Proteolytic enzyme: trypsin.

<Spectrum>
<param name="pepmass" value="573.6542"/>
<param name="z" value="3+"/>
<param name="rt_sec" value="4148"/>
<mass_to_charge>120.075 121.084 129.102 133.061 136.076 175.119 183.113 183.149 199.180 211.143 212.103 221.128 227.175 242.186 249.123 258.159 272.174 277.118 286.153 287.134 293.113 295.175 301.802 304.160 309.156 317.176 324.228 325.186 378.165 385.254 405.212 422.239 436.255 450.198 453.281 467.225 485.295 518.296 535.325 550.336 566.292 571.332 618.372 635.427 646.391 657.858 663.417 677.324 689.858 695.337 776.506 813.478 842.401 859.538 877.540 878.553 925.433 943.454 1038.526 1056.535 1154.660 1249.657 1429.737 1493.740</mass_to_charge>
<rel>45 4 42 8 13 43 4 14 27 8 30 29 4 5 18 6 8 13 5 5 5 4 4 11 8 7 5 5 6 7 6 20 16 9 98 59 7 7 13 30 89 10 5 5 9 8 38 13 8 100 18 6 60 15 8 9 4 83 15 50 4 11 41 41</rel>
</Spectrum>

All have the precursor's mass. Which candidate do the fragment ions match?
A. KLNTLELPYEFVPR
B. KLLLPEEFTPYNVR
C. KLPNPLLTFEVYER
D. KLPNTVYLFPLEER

Answer: C
b and y ions matched in the spectrum: 3 for A, 2 for B, 14 for C and 4 for D.

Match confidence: very strong, 99%
Interpreted peaks: 136.076: imm. Y; 175.119: y1+; 183.149: int. LP-CO; 199.180: int. LL-CO; 211.143: int. LP; 212.103: int. PN; 221.128: int. TF-CO; 227.175: int. LL; 242.186: b2+; 249.123: int. TF; 277.118: int. FE; 286.153: y2-H2O+; 287.134: y2-NH3+; 293.113: int. YE; 304.160: y2+; 309.156: int. PNP; 324.228: int. PLL; 325.186: int. LPN; 378.165: int. TFE; 422.239: int. LPNP; 436.255: b4-NH3+; 450.198: y3-NH3+; 453.281: b4+; 467.225: y3+; 535.325: int. PNPLL; 550.336: b5+; 566.292: y4+; 635.427: a6+; 646.391: b6-NH3+; 663.417: b6+; 677.324: y5-H2O+; 695.337: y5+; 776.506: b7+; 842.401: y6+; 859.538: b8-H2O+; 877.540: b8+; 925.433: y7-H2O+; 943.454: y7+; 1038.526: y8-H2O+; 1056.535: y8+; 1249.657: y10-NH3+